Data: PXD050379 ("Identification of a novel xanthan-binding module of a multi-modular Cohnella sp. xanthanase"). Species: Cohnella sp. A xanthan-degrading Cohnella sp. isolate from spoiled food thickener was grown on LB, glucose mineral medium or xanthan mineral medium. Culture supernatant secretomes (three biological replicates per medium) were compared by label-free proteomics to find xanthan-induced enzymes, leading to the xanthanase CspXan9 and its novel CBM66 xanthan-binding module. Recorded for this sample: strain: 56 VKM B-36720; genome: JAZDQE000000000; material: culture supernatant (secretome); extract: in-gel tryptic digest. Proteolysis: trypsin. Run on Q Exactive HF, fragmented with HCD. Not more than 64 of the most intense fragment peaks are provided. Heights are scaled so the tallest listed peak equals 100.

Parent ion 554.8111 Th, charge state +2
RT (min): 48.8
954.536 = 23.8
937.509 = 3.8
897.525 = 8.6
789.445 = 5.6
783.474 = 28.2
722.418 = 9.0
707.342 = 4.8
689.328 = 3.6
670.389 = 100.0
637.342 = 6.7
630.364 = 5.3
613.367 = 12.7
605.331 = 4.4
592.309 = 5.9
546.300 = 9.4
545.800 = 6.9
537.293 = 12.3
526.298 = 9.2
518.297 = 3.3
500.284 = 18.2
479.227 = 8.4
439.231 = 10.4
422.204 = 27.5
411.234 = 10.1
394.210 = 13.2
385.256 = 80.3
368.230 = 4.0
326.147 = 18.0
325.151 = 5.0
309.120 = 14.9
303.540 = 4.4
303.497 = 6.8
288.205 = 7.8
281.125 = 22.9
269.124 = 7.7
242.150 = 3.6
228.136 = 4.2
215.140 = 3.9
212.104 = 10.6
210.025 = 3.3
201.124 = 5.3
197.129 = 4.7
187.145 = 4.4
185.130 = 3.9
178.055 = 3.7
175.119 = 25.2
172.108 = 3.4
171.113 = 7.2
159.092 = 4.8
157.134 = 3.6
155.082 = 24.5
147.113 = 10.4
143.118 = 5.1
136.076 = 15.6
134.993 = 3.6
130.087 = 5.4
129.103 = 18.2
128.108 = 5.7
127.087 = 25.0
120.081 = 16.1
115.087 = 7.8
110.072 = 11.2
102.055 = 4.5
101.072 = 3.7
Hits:
  GPGNLGLDPLR (firm)
Modified residues: none
Molecular formula: C48H81N15O15
Calculated mass: 1107.6037 Da
Share of listed intensity explained: 68%
Cleavages seen: 10 of 10
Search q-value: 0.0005
Source protein: Branched-chain-amino-acid aminotransferase (ilvE, A0ABT6TEY2)
Measured neutral mass: 1107.608 Da
Annotated peaks:
* 127.087 = a2
* 143.118 = int(LG-CO)
* 155.082 = b2
* 171.113 = int(LG)
* 175.119 = y1
* 212.104 = b3
* 228.136 = int(NL)
* 269.124 = int(PGN)
* 288.205 = y2
* 309.120 = b4-NH3
* 326.147 = b4
* 368.230 = y3-NH3
* 385.256 = y3
* 411.234 = a5
* 422.204 = b5-NH3
* 439.231 = b5
* 479.227 = b6-NH3
* 500.284 = y4
* 526.298 = y10^2
* 545.800 = precursor-H2O^2
* 546.300 = precursor-NH3^2
* 592.309 = b7-NH3
* 613.367 = y5
* 670.389 = y6
* 707.342 = b8-NH3
* 783.474 = y7
* 897.525 = y8
* 937.509 = y9-NH3
* 954.536 = y9